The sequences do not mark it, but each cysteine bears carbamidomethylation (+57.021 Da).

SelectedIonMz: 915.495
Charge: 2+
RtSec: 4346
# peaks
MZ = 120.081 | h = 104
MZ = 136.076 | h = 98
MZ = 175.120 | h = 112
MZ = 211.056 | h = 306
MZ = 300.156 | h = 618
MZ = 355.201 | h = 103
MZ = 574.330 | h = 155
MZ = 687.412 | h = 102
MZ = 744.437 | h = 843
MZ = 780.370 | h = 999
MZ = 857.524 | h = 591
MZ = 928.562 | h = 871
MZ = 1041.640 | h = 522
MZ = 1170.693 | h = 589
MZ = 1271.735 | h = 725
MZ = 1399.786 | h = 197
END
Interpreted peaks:
175.120 → y1
574.330 → y5
687.412 → y6
744.437 → y7
857.524 → y8
928.562 → y9
1041.640 → y10
1170.693 → y11
1271.735 → y12
1399.786 → y13
300.156 → b3
Peptide: LADMQTEIALGIQASLR
Estimated confidence: 0.99
Also possible: none close
Calculated mass: 1828.9717 Da
Matched intensity: 77%
Bond coverage: 11 of 16
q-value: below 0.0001
Measured neutral mass: 1828.975 Da
Residues the ladder does not order: L1-D3, Q13-L16

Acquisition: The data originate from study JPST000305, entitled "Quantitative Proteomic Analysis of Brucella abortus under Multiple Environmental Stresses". Source organism: Brucella abortus. The enzyme used for digestion was trypsin. The measurements were made on Q Exactive.